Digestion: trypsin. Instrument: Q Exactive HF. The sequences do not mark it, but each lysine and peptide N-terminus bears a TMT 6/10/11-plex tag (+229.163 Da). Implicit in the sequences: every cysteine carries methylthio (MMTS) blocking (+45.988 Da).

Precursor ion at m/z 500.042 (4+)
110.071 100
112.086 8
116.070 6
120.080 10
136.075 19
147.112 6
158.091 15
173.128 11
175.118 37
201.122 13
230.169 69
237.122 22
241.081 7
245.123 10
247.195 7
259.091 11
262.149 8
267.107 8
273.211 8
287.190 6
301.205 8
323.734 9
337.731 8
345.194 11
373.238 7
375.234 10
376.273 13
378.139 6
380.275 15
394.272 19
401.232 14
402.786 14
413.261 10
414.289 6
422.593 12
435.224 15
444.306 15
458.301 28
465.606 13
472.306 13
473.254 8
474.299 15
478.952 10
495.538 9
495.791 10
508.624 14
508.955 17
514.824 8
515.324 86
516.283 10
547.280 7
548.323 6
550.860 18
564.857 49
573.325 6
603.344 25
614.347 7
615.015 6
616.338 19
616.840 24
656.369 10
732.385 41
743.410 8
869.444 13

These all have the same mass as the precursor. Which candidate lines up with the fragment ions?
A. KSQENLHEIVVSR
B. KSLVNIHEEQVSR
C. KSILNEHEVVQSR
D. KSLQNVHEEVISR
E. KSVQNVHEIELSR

Answer: D
Ion types: b and y; matched: 4 for A, 4 for B, 4 for C, 16 for D and 4 for E.

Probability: 0.99
What each peak is:
* 110.071 = immonium H
* 515.324 = b5(2+)
* 230.169 = whole tag
* 564.857 = b6(2+)
* 732.385 = y6
* 175.118 = y1
* 458.301 = b4(2+)
* 603.344 = y5
* 394.272 = b3(2+)
* 508.955 = b9(3+) M+1
* 158.091 = y1-17
* 435.224 = y7(2+)
* 474.299 = y4
* 508.624 = b9(3+)
* 465.606 = b8(3+)
* 869.444 = y7
* 201.122 = int SL
* 422.593 = b7(3+)
* 259.091 = int EE
* 173.128 = int SL-28
* 375.234 = y3
* 495.791 = parent-18(4+) M+1
* 245.123 = y2-17
* 495.538 = parent-18(4+)
* 262.149 = y2
* 112.086 = immonium R-17
* 337.731 = b2(2+)
* 267.107 = int HE
* 241.081 = int EE-18